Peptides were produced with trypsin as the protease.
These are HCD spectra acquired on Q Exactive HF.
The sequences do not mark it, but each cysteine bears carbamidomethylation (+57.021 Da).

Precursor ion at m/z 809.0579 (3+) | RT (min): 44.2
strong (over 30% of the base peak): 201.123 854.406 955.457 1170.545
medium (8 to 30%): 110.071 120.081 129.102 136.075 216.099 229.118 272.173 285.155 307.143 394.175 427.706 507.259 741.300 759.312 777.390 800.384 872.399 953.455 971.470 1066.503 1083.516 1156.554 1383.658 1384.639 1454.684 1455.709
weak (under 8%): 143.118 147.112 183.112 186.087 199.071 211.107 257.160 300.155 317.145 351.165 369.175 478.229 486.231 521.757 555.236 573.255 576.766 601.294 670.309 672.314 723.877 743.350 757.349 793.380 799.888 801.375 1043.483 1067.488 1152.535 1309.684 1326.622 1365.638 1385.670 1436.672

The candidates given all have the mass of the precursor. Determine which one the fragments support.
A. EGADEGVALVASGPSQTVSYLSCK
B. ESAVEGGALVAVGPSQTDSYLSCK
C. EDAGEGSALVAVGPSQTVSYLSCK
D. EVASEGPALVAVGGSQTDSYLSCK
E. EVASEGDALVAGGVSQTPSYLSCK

Answer E: EVASEGDALVAGGVSQTPSYLSCK.

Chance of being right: 0.99
Explained peaks: y1-H2O at 129.102; immonium Y at 136.075; y1 at 147.112; internal AGG at 186.087; a2 at 201.123; b2-H2O at 211.107; internal SQ at 216.099; b2 at 229.118; internal VAGG at 285.155; b3 at 300.155; y2 at 307.143; internal SQT at 317.145; b4-H2O at 369.175; y3 at 394.175; y7++ at 427.706; y8++ at 478.229; y4 at 507.259; b6-H2O at 555.236; b6 at 573.255; y10-H2O++ at 576.766; b8-H2O at 741.300; y6 at 757.349; b8 at 759.312; y15++ at 777.390; y7 at 854.406; b9 at 872.399; b10-H2O at 953.455; y8 at 955.457; b10 at 971.470; y9-NH3 at 1066.503; y9 at 1083.516; y10-H2O at 1152.535; b13 at 1156.554; y10 at 1170.545; y12 at 1326.622; y13-H2O at 1365.638; y13 at 1383.658; y14-H2O at 1436.672; y14 at 1454.684